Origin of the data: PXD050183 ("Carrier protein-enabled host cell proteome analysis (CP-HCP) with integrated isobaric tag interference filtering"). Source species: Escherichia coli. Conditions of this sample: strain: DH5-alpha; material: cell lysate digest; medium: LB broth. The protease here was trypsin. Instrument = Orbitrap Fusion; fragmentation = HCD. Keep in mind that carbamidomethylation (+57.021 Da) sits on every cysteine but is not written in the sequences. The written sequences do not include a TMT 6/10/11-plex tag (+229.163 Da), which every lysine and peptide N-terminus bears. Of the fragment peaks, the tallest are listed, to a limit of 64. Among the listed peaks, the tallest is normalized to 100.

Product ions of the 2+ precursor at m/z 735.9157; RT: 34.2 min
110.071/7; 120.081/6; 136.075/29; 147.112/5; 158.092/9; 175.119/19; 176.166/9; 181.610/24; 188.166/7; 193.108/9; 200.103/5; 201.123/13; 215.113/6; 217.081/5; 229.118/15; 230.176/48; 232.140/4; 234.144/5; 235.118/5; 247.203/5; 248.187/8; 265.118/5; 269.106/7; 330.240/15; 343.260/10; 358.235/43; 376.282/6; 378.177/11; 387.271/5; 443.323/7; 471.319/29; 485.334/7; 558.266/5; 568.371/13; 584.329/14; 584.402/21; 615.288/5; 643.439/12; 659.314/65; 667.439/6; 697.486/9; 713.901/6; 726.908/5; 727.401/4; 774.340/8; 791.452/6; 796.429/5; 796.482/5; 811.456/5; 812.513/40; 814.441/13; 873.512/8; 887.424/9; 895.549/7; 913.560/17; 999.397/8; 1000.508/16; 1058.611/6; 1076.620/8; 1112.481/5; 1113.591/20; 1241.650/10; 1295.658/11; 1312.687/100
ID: QILLDTYYGR 0.99
Modified residues: only the fixed ones
Chemical formula: C65[13C]4H108N15[15N]O19
Calculated mass: 1469.8081 Da
Mass error: +5.9 ppm
Bonds covered: 9 of 9
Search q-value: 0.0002
Precursor neutral mass: 1469.817 Da
Residues whose order the peaks leave open: none
Annotation:
110.071/7 (unknown); 120.081/6 (unknown); 136.075/29 (imm. Y); 147.112/5 (unknown); 158.092/9 (y1-NH3+); 175.119/19 (y1+); 176.166/9 (unknown); 181.610/24 (unknown); 188.166/7 (unknown); 193.108/9 (unknown); 200.103/5 (unknown); 201.123/13 (int LD-CO); 215.113/6 (y2-NH3+); 217.081/5 (int DT); 229.118/15 (int LD); 230.176/48 (unknown); 232.140/4 (y2+); 234.144/5 (unknown); 235.118/5 (unknown); 247.203/5 (unknown); 248.187/8 (unknown); 265.118/5 (int TY); 269.106/7 (unknown); 330.240/15 (unknown); 343.260/10 (unknown); 358.235/43 (unknown); 376.282/6 (unknown); 378.177/11 (y3-NH3+); 387.271/5 (unknown); 443.323/7 (a2+); 471.319/29 (b2+); 485.334/7 (unknown); 558.266/5 (y4+); 568.371/13 (unknown); 584.329/14 (unknown); 584.402/21 (b3+); 615.288/5 (unknown); 643.439/12 (unknown); 659.314/65 (y5+); 667.439/6 (unknown); 697.486/9 (b4+); 713.901/6 (unknown); 726.908/5 (p-H2O++); 727.401/4 (p-NH3++); 774.340/8 (y6+); 791.452/6 (unknown); 796.429/5 (unknown); 796.482/5 (unknown); 811.456/5 (unknown); 812.513/40 (b5+); 814.441/13 (unknown); 873.512/8 (unknown); 887.424/9 (y7+); 895.549/7 (b6-H2O+); 913.560/17 (b6+); 999.397/8 (unknown); 1000.508/16 (y8+); 1058.611/6 (b7-H2O+); 1076.620/8 (b7+); 1112.481/5 (unknown); 1113.591/20 (y9+); 1241.650/10 (unknown); 1295.658/11 (unknown); 1312.687/100 (unknown)